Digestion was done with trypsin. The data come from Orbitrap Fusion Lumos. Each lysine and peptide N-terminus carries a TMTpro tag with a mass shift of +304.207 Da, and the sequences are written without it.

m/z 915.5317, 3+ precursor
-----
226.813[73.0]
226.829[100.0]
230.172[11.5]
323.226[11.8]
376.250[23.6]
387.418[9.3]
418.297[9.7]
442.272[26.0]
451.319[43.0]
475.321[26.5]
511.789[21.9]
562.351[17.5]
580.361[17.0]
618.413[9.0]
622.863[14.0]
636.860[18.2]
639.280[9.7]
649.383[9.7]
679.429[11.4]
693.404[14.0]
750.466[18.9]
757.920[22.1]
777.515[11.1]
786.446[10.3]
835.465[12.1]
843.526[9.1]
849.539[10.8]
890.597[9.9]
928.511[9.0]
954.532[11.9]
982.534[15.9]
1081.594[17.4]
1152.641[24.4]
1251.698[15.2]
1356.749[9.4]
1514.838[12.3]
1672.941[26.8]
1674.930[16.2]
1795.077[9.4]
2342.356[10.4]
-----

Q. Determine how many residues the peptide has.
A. Peptide length = 19 residues.

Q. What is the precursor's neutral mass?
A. The m/z less the proton mass (1.00728), all multiplied by 3, is 2743.573 Da.

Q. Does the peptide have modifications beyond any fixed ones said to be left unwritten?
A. No reportable modification.

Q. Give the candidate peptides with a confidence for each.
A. HPNQALGLHLEGPWLNLVK 99%

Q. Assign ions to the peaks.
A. 442.272 b1 | 451.319 y1 | 511.789 b7²⁺ | 636.860 b9²⁺ | 693.404 b10²⁺ | 757.920 b11²⁺ | 777.515 y4 | 890.597 y5 | 1514.838 b11